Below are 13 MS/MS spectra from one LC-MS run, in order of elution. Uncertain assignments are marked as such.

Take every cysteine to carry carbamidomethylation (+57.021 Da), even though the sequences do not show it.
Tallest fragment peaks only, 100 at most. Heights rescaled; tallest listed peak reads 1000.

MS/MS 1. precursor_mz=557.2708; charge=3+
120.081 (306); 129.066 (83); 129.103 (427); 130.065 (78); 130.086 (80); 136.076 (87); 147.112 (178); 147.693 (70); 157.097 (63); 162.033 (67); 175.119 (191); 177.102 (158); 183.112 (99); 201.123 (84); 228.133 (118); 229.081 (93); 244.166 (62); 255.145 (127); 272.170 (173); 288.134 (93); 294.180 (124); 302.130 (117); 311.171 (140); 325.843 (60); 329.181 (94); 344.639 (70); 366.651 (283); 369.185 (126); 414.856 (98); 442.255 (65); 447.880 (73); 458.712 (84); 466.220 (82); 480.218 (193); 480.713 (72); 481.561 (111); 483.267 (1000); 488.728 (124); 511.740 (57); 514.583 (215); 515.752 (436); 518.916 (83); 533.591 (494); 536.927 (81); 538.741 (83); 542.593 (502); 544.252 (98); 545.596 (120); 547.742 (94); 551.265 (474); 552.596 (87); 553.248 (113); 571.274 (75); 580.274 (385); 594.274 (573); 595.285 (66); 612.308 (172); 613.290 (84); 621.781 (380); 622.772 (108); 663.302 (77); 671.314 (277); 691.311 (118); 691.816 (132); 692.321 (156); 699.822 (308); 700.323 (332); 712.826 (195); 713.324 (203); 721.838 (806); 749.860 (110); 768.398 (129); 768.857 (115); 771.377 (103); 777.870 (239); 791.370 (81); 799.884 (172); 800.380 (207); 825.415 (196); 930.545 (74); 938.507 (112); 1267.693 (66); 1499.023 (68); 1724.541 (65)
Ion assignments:
- 175.119: y1 +R
- 272.170: y2 +P
- 483.267: y4 +PN
- 612.308: y5 +E
- 768.398: y7 +GV
- 825.415: y8 +G
- 938.507: y9 +L
- 553.248: y10 2+ +E[+37.9469]
- 621.781: y11 2+ +H
- 671.314: y12 2+ +V
- 721.838: y13 2+ +T
- 481.561: y13 3+
- 771.377: y14 2+ +V
- 514.583: y14 3+
- 799.884: y15 2+ +G
- 533.591: y15 3+
- 129.066: b2 +AG
- 228.133: b3 +V
- 329.181: b4 +T
- 366.651: b7 2+ +VHE[+37.9469]
- 480.218: b10 2+ +LGG
- 594.274: b12 2+ +VE
- 699.822: b14 2+ +PN
- 255.145: y2-NH3
- 369.185: y3-NH3
- 595.285: y5-NH3
- 544.252: y10-H2O 2+
- 712.826: y13-H2O 2+
- 713.324: y13-NH3 2+
- 791.370: y15-NH3 2+
- 311.171: b4-H2O
- 691.311: b14-NH3 2+
- 551.265: precursor-H2O 3+
- 129.103: internal-GV-CO
- 157.097: internal-GV
- 183.112: internal-VT-H2O
- 201.123: internal-VT
- 691.816: b14-NH3 2+ isotope
- 692.321: b14-NH3 2+ 2nd isotope
- 700.323: b14 2+ isotope
- 800.380: y15 2+ isotope
Candidates, best first:
- AGVTVHELGGVEPNPR + a calcium ion in place of two protons (+37.947 Da) (site open): 90%

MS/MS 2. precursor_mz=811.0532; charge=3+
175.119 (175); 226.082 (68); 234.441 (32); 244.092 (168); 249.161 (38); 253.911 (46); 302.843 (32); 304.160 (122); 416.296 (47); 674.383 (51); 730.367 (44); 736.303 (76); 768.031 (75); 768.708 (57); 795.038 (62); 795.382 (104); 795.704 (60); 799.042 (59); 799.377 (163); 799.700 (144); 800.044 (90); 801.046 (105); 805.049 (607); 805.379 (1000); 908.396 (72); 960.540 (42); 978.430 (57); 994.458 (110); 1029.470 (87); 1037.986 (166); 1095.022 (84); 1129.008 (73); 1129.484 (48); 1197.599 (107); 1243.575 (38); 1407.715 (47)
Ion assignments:
- 175.119: y1 +R
- 416.296: y3 +IK
- 674.383: y5 +EE
- 960.540: y8 +ASK
- 1407.715: y12
- 994.458: y17 2+
- 1037.986: y18 2+ +S
- 768.031: y20 3+ +NI
- 244.092: b2 +EN
- 1129.008: b20 2+
- 1029.470: y18-NH3 2+
- 226.082: b2-H2O
- 805.049: precursor-H2O 3+
- 805.379: precursor-NH3 3+
Candidates, best first:
- ENISSEQVVFNGEASKEEIKR + a calcium ion in place of two protons (+37.947 Da) (site open): 40%

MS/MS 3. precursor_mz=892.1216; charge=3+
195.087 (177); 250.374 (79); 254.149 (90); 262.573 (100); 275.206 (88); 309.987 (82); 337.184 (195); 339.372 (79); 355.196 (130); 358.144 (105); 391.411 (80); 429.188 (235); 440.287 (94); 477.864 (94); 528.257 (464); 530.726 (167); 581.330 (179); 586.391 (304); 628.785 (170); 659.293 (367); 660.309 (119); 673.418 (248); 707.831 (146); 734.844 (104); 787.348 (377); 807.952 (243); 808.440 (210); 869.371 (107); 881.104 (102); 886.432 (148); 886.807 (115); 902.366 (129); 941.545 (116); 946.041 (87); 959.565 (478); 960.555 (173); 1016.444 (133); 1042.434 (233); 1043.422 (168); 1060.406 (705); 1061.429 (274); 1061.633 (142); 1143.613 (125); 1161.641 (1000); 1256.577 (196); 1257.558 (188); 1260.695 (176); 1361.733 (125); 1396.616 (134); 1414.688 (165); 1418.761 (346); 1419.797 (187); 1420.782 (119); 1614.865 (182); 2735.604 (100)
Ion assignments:
- 275.206: y2 +KK
- 586.391: y5 +PTL
- 673.418: y6 +S
- 959.565: y9 +GTQ
- 1161.641: y11 +TT
- 581.330: y11 2+
- 1260.695: y12 +V
- 1361.733: y13 +T
- 1418.761: y14 +G
- 807.952: y16 2+ +PV
- 195.087: b2 +HG
- 358.144: b3 +Y
- 429.188: b4 +A
- 528.257: b5 +V
- 659.293: b6 +M
- 787.348: b7 +Q
- 902.366: b8 +N[+0.9840]
- 530.726: b10 2+ +GT
- 1256.577: b12 +PV
- 628.785: b12 2+
- 707.831: b14 2+ +GT
- 941.545: y9-H2O
- 1143.613: y11-H2O
- 1042.434: b10-H2O
- 1043.422: b10-NH3
- 1396.616: b14-H2O
- 886.432: precursor-NH3 3+
- 254.149: internal-PVG
- 355.196: internal-GTPV
- 440.287: internal-PTLK
Candidates, best first:
- HGYAVMQN[+0.9840]GTPVGTVTTGTQSPTLKK: 98%
Backbone bonds with an ion: 16 of 25

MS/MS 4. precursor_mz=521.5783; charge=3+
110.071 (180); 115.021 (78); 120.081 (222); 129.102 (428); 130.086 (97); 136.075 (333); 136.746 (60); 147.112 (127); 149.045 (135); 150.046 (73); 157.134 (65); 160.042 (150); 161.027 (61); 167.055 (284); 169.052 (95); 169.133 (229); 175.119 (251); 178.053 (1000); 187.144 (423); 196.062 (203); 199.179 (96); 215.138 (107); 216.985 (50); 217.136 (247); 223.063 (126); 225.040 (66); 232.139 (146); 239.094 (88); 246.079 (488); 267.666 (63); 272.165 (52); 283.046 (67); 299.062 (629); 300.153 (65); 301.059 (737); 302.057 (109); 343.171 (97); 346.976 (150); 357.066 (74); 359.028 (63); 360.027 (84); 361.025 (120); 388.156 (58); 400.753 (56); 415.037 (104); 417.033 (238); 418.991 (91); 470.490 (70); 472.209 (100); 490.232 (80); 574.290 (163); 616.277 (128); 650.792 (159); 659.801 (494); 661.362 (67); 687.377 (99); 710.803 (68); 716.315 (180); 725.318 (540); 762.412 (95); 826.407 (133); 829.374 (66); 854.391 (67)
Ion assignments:
- 175.119: y1 +R
- 232.139: y2 +G
- 616.277: y10 2+
- 659.801: y11 2+ +S
- 725.318: y12 2+ +M
- 343.171: y3-H2O
- 472.209: y4-H2O
- 650.792: y11-H2O 2+
- 716.315: y12-H2O 2+
- 217.136: a2
- 136.075: immonium Y
Candidates, best first:
- IMSYIEIGKEEGR, carrying a calcium ion in place of two protons (+37.947 Da) at an undetermined site: 90%

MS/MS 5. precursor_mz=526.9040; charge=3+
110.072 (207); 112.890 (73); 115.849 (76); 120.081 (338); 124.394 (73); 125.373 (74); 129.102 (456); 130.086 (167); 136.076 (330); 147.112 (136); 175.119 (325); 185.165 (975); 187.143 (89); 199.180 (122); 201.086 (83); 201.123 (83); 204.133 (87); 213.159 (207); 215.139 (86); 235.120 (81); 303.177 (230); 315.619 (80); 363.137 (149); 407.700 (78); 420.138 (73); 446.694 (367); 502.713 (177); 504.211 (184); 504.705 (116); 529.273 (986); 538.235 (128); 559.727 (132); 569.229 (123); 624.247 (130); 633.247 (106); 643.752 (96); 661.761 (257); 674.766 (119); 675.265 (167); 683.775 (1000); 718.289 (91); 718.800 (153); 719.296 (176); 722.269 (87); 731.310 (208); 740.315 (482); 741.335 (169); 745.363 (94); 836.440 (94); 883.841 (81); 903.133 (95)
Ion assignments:
- 175.119: y1 +R
- 303.177: y2 +Q
- 529.273: y4 +PE
- 446.694: y7 2+ +LPD[+37.9469]
- 504.211: y8 2+ +D
- 633.247: y10 2+ +EE
- 683.775: y11 2+ +T
- 740.315: y12 2+ +L
- 213.159: b2 +VL
- 559.727: y9-H2O 2+
- 624.247: y10-H2O 2+
- 674.766: y11-H2O 2+
- 675.265: y11-NH3 2+
- 731.310: y12-H2O 2+
- 185.165: a2
- 187.143: internal-LT-CO
- 215.139: internal-LT
Candidates, best first:
- VLTEEDLPDPEQR plus a calcium ion in place of two protons (+37.947 Da), site not determined: 90%

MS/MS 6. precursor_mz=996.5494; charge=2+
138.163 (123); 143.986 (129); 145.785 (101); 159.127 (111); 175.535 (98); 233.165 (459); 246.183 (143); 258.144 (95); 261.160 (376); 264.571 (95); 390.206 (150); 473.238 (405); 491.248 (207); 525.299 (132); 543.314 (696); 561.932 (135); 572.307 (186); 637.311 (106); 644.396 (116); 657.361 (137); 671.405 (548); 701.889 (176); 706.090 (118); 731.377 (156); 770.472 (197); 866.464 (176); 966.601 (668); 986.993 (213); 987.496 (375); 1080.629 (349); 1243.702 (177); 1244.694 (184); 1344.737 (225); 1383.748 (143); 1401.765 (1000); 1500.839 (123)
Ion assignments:
- 246.183: y2 +VK
- 543.314: y5 +PAE
- 671.405: y6 +K
- 770.472: y7 +V
- 966.601: y9 +PV
- 1080.629: y10 +N
- 1243.702: y11 +Y
- 1344.737: y12 +T
- 1401.765: y13 +G
- 1500.839: y14 +V
- 261.160: b2 +FI
- 390.206: b3 +E
- 491.248: b4 +T
- 525.299: y5-H2O
- 1383.748: y13-H2O
- 473.238: b4-H2O
- 572.307: b5-H2O
- 233.165: a2
- 258.144: internal-TVG
Candidates, best first:
- FIETVGTYNPVVKPAEVK as its M+1 isotope: 99%
Backbone bonds with an ion: 12 of 17

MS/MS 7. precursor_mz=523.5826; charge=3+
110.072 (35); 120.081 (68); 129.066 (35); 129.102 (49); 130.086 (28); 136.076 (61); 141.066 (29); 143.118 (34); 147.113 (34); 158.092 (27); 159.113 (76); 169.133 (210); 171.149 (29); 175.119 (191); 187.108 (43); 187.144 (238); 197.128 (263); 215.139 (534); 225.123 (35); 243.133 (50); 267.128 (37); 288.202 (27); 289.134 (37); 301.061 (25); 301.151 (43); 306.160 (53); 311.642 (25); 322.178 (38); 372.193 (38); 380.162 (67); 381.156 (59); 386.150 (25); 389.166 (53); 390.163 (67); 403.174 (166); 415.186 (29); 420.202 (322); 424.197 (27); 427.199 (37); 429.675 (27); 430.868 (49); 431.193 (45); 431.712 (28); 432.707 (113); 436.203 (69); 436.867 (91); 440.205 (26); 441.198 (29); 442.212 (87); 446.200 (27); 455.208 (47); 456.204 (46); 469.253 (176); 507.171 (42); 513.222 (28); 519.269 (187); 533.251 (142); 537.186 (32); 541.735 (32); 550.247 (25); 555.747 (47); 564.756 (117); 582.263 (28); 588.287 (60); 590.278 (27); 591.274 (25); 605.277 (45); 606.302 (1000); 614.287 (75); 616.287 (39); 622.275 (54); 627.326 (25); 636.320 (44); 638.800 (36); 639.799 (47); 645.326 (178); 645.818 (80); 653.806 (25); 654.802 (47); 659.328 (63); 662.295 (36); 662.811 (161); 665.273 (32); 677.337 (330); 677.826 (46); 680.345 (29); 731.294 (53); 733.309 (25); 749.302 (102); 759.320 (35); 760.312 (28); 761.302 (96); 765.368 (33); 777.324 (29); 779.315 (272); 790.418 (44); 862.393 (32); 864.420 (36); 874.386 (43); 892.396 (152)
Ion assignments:
- 175.119: y1 +R
- 306.160: y2 +M
- 420.202: y3 +N
- 519.269: y4 +V
- 606.302: y5 +S
- 677.337: y6 +A
- 790.418: y7 +I
- 243.133: b2 +EL
- 665.273: b6
- 779.315: b7 +N
- 892.396: b8 +I
- 158.092: y1-NH3
- 289.134: y2-NH3
- 403.174: y3-NH3
- 588.287: y5-H2O
- 659.328: y6-H2O
- 513.222: y9-H2O 2+
- 654.802: y12-H2O 2+
- 225.123: b2-H2O
- 322.178: b3-H2O
- 761.302: b7-H2O
- 874.386: b8-H2O
- 215.139: a2
- 159.113: internal-VS-CO
- 169.133: internal-PV-CO
- 187.108: internal-VS
- 197.128: internal-PV
- 301.151: internal-SVN
- 537.186: internal-PVSD[+23.9581]N
Candidates, best first:
- ELPVSDNIASVNMR with an aluminium ion in place of three protons (+23.958 Da) (unlocalised): 90%

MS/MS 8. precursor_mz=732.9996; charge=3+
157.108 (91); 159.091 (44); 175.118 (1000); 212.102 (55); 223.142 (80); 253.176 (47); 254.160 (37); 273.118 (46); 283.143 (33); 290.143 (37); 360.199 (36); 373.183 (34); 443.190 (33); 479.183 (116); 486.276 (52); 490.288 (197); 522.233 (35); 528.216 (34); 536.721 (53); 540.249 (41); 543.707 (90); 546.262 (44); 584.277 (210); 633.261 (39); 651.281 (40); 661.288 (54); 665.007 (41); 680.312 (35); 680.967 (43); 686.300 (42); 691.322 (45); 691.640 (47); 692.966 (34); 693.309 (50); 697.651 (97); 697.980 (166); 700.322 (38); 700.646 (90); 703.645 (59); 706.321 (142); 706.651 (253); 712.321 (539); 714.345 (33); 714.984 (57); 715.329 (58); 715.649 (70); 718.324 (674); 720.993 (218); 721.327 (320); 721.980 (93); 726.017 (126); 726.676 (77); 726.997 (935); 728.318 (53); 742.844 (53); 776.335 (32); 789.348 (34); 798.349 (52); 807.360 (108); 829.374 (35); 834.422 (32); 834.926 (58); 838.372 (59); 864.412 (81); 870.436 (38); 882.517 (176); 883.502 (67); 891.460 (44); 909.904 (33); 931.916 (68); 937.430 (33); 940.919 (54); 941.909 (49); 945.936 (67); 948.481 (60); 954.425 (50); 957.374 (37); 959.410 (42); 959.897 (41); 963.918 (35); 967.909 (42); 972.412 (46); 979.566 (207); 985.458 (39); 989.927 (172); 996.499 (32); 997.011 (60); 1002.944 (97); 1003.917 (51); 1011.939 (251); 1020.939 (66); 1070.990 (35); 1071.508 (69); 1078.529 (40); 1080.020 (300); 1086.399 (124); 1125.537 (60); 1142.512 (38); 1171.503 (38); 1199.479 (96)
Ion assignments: no assignments
Candidates, best first: unknown

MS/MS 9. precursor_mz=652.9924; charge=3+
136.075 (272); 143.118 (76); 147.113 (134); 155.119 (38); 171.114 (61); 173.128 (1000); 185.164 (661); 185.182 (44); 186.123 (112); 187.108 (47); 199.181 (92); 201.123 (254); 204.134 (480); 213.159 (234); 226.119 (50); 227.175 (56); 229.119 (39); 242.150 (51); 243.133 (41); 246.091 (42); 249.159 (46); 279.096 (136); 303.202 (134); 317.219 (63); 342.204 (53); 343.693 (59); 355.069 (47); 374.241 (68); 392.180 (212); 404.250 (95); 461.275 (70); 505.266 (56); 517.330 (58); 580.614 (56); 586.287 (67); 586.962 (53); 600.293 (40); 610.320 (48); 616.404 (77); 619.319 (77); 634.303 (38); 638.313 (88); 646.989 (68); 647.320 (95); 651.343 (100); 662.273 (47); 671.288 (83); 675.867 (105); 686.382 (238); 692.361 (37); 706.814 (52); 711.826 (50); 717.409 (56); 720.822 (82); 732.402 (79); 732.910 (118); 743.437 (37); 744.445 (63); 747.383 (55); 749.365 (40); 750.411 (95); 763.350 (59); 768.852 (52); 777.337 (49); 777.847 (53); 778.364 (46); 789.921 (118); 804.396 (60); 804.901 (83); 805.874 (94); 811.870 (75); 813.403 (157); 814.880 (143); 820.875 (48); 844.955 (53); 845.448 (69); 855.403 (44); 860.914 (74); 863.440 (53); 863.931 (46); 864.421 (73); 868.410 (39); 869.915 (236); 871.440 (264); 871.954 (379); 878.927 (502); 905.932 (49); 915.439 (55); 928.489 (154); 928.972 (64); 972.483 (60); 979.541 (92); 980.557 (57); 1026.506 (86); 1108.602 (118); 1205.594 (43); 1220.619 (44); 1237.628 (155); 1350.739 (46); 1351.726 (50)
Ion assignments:
- 147.113: y1 +K
- 204.134: y2 +G
- 317.219: y3 +I
- 404.250: y4 +S
- 517.330: y5 +I
- 616.404: y6 +V
- 1026.506: y10
- 813.403: y15 2+
- 878.927: y16 2+ +M
- 201.123: b2 +TV
- 671.288: b12 2+
- 720.822: b13 2+ +V
- 820.875: b15 2+ +IS
- 905.932: b17 2+ +IG
- 186.123: y2-H2O
- 187.108: y2-NH3
- 747.383: y14-H2O 2+
- 804.396: y15-H2O 2+
- 804.901: y15-NH3 2+
- 869.915: y16-H2O 2+
- 586.287: b11-NH3 2+
- 662.273: b12-H2O 2+
- 768.852: b14-NH3 2+
- 811.870: b15-H2O 2+
- 868.410: b16-H2O 2+
- 173.128: a2
- 646.989: precursor-H2O 3+
- 647.320: precursor-NH3 3+
Candidates, best first:
- TVMNELKDSGLDVISIGK with a calcium ion in place of two protons (+37.947 Da) (unlocalised): 90%

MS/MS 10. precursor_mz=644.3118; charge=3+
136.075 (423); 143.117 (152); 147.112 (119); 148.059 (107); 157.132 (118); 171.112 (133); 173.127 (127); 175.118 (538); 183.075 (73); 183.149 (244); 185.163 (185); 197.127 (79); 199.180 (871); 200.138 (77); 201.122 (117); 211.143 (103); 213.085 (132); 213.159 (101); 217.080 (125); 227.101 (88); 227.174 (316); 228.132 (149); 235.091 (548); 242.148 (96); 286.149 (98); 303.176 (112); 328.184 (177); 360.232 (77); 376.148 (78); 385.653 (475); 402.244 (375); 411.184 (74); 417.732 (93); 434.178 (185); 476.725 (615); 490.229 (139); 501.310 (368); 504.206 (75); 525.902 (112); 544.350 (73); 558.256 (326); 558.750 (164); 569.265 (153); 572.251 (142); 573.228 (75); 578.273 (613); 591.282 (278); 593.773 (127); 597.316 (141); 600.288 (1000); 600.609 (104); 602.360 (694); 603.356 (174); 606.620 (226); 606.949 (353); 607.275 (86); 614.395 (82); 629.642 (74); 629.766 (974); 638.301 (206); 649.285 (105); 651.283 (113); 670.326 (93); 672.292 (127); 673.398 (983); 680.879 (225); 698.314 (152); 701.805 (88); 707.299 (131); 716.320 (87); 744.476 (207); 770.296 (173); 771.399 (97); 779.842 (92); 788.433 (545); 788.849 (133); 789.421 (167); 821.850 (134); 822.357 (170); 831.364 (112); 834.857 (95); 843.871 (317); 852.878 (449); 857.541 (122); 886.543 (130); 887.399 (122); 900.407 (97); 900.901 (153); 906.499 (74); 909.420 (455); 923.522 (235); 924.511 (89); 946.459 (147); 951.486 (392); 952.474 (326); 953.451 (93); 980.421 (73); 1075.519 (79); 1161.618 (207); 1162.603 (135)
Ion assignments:
- 175.118: y1 +R
- 303.176: y2 +Q
- 402.244: y3 +V
- 501.310: y4 +V
- 602.360: y5 +T
- 673.398: y6 +A
- 951.486: y8 +YD
- 1161.618: y10 +PI
- 852.878: y14 2+
- 909.420: y15 2+ +L
- 227.174: b2 +IL
- 770.296: b6
- 286.149: y2-NH3
- 771.399: y7-NH3
- 649.285: y11-NH3 2+
- 779.842: y13-NH3 2+
- 843.871: y14-H2O 2+
- 900.407: y15-H2O 2+
- 900.901: y15-NH3 2+
- 199.180: a2
- 638.301: precursor-H2O 3+
- 136.075: immonium Y
Candidates, best first:
- ILENFDPIYDATVVQR, carrying a calcium ion in place of two protons (+37.947 Da) at an undetermined site: 90%

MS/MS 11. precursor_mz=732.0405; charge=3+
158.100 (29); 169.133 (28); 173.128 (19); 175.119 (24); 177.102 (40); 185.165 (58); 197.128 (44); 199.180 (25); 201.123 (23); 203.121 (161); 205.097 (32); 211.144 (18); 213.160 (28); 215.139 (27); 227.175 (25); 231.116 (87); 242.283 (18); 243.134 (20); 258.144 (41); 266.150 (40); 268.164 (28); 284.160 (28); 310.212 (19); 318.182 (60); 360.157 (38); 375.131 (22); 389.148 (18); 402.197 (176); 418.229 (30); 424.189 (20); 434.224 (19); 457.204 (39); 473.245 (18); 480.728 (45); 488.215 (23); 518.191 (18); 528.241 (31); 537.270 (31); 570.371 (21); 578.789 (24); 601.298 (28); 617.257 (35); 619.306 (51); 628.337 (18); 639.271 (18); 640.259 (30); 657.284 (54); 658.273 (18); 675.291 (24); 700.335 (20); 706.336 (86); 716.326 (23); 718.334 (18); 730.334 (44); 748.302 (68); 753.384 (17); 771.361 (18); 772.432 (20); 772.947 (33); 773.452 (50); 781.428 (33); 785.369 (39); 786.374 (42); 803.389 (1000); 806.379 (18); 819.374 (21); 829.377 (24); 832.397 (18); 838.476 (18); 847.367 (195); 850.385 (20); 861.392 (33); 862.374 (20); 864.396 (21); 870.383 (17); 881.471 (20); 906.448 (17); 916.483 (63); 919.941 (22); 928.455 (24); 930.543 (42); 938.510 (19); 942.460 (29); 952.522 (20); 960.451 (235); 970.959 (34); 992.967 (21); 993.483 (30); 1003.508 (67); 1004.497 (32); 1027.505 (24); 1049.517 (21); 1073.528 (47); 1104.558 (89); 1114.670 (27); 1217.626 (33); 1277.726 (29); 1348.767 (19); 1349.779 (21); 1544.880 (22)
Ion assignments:
- 418.229: y4
- 619.306: y6 +SN
- 706.336: y7 +S
- 803.389: y8 +P
- 402.197: y8 2+
- 916.483: y9 +L
- 1003.508: y10 +S
- 1104.558: y11 +T
- 1217.626: y12 +L
- 258.144: y2-H2O
- 601.298: y6-H2O
- 785.369: y8-H2O
- 786.374: y8-NH3
- 375.131: internal-CDV
- 389.148: internal-LCD
- 457.204: internal-PSSNA
- 488.215: internal-LCDV
- 518.191: internal-ELCD
- 528.241: internal-PSSNAA
Candidates, best first:
- M[+15.9949]VELCDVILTSLPSSNAAEK as its M+1 isotope: 85%
Backbone bonds with an ion: 8 of 19

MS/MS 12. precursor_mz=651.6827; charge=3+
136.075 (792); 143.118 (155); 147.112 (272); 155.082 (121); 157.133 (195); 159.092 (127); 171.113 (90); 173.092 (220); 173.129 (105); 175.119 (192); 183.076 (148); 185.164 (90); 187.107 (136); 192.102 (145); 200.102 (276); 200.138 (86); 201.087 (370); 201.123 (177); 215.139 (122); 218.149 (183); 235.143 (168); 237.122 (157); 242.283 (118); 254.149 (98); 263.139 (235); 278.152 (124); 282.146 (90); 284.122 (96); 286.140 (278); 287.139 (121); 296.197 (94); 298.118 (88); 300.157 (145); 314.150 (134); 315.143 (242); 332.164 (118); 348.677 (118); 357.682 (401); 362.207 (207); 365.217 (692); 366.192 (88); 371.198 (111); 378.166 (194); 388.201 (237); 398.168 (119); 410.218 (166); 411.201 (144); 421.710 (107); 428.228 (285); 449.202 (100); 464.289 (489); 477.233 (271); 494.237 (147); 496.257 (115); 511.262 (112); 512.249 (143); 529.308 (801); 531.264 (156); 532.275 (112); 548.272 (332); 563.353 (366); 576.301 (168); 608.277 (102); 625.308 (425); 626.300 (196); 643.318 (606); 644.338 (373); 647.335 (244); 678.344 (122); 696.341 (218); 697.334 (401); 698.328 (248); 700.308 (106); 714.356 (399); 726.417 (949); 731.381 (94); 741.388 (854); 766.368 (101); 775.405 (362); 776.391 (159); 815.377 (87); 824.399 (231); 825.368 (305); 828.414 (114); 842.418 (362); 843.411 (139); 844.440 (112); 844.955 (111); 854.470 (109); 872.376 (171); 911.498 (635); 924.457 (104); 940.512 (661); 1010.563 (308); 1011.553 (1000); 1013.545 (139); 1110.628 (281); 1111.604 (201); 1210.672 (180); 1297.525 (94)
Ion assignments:
- 147.112: y1 +K
- 218.149: y2 +A
- 365.217: y3 +F
- 464.289: y4 +V
- 563.353: y5 +V
- 726.417: y6 +Y
- 940.512: y8 +DV
- 1011.553: y9 +A
- 315.143: b2 +QW
- 428.228: b3 +I
- 643.318: b5 +TN
- 714.356: b6 +A
- 842.418: b7 +Q
- 200.138: y2-H2O
- 201.123: y2-NH3
- 298.118: b2-NH3
- 410.218: b3-H2O
- 411.201: b3-NH3
- 511.262: b4-H2O
- 512.249: b4-NH3
- 625.308: b5-H2O
- 696.341: b6-H2O
- 697.334: b6-NH3
- 824.399: b7-H2O
- 924.457: b8-NH3
- 143.118: internal-VA-CO
- 171.113: internal-VA
- 200.102: internal-AQ
- 215.139: internal-IT
- 235.143: internal-VY-CO
- 263.139: internal-VY
- 286.140: internal-VAD
- 362.207: internal-VYV
- 378.166: internal-DVY
- 449.202: internal-ADVY
- 477.233: internal-DVYV
- 136.075: immonium Y
- 159.092: immonium W
Candidates, best first:
- QWITNAQVADVYVVFAK as its M+1 isotope: 99%
Backbone bonds with an ion: 13 of 16

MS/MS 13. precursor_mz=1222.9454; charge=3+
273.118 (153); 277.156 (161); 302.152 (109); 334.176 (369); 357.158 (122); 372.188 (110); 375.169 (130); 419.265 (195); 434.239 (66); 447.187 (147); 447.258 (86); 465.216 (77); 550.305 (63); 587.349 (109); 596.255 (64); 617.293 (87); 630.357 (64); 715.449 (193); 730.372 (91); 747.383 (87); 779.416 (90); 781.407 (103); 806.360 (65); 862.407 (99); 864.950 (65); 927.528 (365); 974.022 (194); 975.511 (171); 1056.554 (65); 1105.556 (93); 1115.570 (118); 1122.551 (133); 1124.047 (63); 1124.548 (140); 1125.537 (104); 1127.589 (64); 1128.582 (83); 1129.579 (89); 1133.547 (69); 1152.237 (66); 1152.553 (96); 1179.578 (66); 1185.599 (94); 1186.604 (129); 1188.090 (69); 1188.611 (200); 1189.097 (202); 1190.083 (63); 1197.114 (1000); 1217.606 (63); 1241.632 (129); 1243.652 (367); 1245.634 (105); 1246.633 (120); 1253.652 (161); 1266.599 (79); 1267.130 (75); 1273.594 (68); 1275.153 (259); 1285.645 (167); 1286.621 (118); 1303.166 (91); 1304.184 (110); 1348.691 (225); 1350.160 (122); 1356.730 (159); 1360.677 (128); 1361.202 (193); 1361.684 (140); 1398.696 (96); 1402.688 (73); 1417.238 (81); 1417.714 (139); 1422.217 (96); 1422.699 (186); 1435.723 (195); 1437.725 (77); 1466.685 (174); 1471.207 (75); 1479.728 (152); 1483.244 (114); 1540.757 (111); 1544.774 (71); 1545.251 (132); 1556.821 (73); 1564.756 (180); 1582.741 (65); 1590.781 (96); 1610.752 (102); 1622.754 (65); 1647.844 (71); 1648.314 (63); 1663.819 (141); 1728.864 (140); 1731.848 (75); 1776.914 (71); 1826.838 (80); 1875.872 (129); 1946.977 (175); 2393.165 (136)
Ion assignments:
- 587.349: y5
- 715.449: y6 +K
- 927.528: y8 +PD
- 1056.554: y9 +E
- 1127.589: y10 +A
- 1241.632: y11 +N
- 1435.723: y13 +GH
- 1564.756: y14 +E
- 1663.819: y15 +V
- 1776.914: y16 +I
- 974.022: y18 2+ +GL
- 2393.165: y22
- 1197.114: y22 2+
- 1246.633: y23 2+ +V
- 1275.153: y24 2+ +G
- 1348.691: y25 2+ +F
- 1422.217: y26 2+ +F
- 1544.774: y28 2+ +MN
- 277.156: b2 +YI
- 334.176: b3 +G
- 447.258: b4 +I
- 1273.594: b11
- 1360.677: y12-H2O
- 1361.684: y12-NH3
- 1417.714: y13-H2O
- 1188.090: y22-H2O 2+
- 1188.611: y22-NH3 2+
- 806.360: b7-NH3
- 419.265: a4
- 302.152: internal-GIM
- 447.187: internal-PSFD
- 617.293: internal-PSFDGL
Candidates, best first:
- YIGIMMNFFGVPSFDGLIVEGHNAEPDKAQQIK as its M+1 isotope: 70%
- YIGIMMN[+0.9840]FFGVPSFDGLIVEGHNAEPDKAQQIK: 25%
Either deamidation, or the instrument picked a heavier isotope.

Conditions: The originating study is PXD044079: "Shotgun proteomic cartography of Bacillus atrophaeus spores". Organism: Bacillus atrophaeus ATCC 9372. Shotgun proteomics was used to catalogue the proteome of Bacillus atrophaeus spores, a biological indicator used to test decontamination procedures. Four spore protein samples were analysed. Experimental condition: strain: ATCC 9372; material: spores; extract: SDS-PAGE single band, trypsin digest. Digestion: trypsin. Instrument for these spectra: Q Exactive HF.